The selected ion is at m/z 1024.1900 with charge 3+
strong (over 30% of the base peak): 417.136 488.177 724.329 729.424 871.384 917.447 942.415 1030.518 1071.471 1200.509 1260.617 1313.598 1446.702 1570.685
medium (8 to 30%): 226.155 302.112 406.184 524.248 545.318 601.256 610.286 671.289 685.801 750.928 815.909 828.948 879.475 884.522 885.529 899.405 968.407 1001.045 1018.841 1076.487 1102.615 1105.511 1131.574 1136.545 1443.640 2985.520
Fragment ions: {"y10": 1200.509, "y7": 871.384, "y6": 724.329, "y9": 1071.471, "y13": 1570.685, "y8": 942.415, "b6": 729.424, "y11": 1313.598, "y3": 406.184, "b15++": 879.475, "b13++": 750.928, "y5": 610.286, "b2": 226.155}
Candidate: KPNYLIVDKQTTVQEIEEAFNGFC[Carbamidomethyl]AR
ID confidence: 90%
Modified residues: carbamidomethylation on C24
Monoisotopic mass: 3069.5230 Da
Backbone bonds with an ion: 11 of 25
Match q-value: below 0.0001
Source protein: Probable V-type proton ATPase subunit F (vha-9, Q23680)
Position in protein: 35-60
Organism: Caenorhabditis elegans
Measured neutral mass: 3069.548 Da

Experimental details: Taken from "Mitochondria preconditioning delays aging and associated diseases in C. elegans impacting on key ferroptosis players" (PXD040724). Species sampled: Caenorhabditis elegans. About 4000 worms per sample lysed with a TissueLyser II, in-solution tryptic digestion, micro-SPE clean-up, LC-MS/MS on a Q Exactive. The sample: material: whole worms; extract: tryptic digest of worm lysate. Digestion was done with trypsin. Which instrument? Q Exactive.